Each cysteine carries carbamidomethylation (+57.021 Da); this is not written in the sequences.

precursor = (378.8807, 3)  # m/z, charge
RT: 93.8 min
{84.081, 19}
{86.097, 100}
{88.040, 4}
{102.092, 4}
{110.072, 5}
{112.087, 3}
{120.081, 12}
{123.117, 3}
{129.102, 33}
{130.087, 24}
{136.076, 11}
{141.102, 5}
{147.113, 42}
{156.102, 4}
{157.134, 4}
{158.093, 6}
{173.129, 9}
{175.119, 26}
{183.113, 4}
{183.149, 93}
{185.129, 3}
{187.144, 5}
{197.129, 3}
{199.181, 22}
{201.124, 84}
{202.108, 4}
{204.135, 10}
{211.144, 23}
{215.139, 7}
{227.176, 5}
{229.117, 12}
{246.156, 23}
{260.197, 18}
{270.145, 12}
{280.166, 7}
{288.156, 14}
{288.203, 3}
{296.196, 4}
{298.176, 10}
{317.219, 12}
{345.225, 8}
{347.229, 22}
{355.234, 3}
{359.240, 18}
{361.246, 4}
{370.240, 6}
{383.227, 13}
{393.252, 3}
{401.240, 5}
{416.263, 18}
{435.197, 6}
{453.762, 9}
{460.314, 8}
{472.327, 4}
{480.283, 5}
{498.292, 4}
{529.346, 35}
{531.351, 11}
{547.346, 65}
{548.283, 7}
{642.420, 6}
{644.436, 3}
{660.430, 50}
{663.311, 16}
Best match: DIRYDLLAR
Posterior probability: 99%
Modified residues: none
Elemental formula: C50H83N15O15
Explained intensity: 32%
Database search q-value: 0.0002
Source protein: 26S proteasome regulatory subunit 7 (rpt-1, Q18787)
Position in protein: 369-377
Interpreted peaks:
{84.081, 19} ?
{86.097, 100} imm. L/I
{88.040, 4} a1
{102.092, 4} ?
{110.072, 5} ?
{112.087, 3} imm. R-NH3
{120.081, 12} ?
{123.117, 3} ?
{129.102, 33} ?
{130.087, 24} ?
{136.076, 11} imm. Y
{141.102, 5} ?
{147.113, 42} ?
{156.102, 4} ?
{157.134, 4} ?
{158.093, 6} y1-NH3
{173.129, 9} ?
{175.119, 26} y1
{183.113, 4} ?
{183.149, 93} ?
{185.129, 3} ?
{187.144, 5} ?
{197.129, 3} ?
{199.181, 22} ?
{201.124, 84} a2
{202.108, 4} ?
{204.135, 10} ?
{211.144, 23} ?
{215.139, 7} ?
{227.176, 5} ?
{229.117, 12} b2
{246.156, 23} y2
{260.197, 18} ?
{270.145, 12} ?
{280.166, 7} ?
{288.156, 14} ?
{288.203, 3} ?
{296.196, 4} ?
{298.176, 10} ?
{317.219, 12} ?
{345.225, 8} ?
{347.229, 22} ?
{355.234, 3} ?
{359.240, 18} y3
{361.246, 4} ?
{370.240, 6} ?
{383.227, 13} ?
{393.252, 3} ?
{401.240, 5} ?
{416.263, 18} ?
{435.197, 6} int. RYD
{453.762, 9} y7²⁺
{460.314, 8} ?
{472.327, 4} y4
{480.283, 5} ?
{498.292, 4} ?
{529.346, 35} ?
{531.351, 11} ?
{547.346, 65} ?
{548.283, 7} b4
{642.420, 6} ?
{644.436, 3} ?
{660.430, 50} ?
{663.311, 16} b5

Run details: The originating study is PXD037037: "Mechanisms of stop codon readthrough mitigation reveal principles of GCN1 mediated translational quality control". The study covers Caenorhabditis elegans and Homo sapiens. The digesting enzyme was trypsin. Measured on Q Exactive HF (HCD).